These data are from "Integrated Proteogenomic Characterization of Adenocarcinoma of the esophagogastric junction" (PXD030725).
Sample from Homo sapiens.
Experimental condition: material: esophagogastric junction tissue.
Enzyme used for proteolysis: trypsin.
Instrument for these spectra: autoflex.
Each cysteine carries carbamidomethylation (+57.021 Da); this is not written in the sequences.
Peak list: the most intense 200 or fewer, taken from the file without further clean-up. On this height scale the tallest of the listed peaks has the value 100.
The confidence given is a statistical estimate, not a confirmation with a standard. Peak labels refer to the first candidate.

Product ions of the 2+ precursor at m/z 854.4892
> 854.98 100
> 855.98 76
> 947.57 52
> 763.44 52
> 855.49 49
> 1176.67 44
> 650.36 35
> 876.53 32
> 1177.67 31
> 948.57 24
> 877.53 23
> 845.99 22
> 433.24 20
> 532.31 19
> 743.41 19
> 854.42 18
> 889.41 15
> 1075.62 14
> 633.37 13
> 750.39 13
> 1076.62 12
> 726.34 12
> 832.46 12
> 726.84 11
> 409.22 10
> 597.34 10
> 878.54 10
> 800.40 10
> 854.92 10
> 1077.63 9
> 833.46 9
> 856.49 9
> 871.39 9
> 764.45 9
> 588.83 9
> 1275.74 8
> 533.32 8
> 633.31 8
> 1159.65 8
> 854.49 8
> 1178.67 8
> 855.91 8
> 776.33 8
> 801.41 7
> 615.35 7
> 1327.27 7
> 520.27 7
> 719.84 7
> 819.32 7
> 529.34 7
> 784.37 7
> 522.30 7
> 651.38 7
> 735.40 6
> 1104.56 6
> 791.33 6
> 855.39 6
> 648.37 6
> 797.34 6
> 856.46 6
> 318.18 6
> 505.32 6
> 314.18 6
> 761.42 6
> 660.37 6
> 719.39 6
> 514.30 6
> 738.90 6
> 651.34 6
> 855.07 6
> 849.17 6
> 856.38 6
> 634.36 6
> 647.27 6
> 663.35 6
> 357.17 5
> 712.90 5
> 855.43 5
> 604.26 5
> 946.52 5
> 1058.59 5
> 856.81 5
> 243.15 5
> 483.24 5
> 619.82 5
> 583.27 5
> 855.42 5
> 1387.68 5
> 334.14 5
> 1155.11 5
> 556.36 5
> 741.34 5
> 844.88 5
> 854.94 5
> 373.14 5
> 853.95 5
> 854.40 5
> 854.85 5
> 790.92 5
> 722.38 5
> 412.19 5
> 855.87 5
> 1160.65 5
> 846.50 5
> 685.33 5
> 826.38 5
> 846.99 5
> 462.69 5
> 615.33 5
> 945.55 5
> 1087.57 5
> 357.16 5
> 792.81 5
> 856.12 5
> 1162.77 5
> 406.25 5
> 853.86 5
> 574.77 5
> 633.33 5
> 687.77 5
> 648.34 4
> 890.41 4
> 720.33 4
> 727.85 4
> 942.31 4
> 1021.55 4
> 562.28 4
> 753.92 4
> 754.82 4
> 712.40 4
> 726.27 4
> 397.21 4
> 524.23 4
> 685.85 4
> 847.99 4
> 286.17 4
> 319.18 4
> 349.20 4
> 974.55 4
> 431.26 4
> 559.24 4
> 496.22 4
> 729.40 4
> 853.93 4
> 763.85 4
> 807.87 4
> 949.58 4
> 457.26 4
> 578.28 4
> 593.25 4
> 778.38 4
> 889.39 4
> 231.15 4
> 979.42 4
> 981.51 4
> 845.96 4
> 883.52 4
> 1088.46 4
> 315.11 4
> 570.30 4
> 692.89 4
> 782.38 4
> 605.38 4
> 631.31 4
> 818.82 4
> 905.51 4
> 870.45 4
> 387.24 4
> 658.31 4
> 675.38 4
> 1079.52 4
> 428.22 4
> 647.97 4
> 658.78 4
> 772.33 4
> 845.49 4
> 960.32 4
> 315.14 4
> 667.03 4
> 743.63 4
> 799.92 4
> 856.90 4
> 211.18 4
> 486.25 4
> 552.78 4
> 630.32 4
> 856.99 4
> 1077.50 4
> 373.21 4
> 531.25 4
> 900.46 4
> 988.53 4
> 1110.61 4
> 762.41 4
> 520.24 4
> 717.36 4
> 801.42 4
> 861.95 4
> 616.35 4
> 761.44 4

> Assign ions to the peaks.
y3 409.22, y4 522.30, y5 650.36, y6 763.44, y7 876.53, y8 947.57, y9 1075.62, y10 1176.67, y10²⁺ 588.83, y11 1275.74, b3 286.17, b4 433.24, b5 532.31, b6 633.37, b7 761.42, b8 832.46, b9 945.55, y5-NH3 633.33, y9-NH3 1058.59, y10-NH3 1159.65, y13-NH3²⁺ 753.92, b5-H2O 514.30, b6-H2O 615.35, b7-H2O 743.41, p-H2O²⁺ 845.49, p-NH3²⁺ 845.99, p²⁺ 854.49, b5 13C 533.32, b6-H2O 13C 616.35, y6 13C 764.45, b8 13C 833.46, y8 13C 948.57, y9 13C 1076.62, y10-NH3 13C 1160.65, y10 13C 1177.67, y10 13C2 1178.67

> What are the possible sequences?
#1 LATFVTQALIQLYAR | 0.99

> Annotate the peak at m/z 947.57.
The signal at m/z 947.57 is annotated y8: the last 8 residues (ALIQLYAR), charge 1+.

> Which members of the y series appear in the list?
y3, y4, y5, y6, y7, y8, y9, y10 and y11.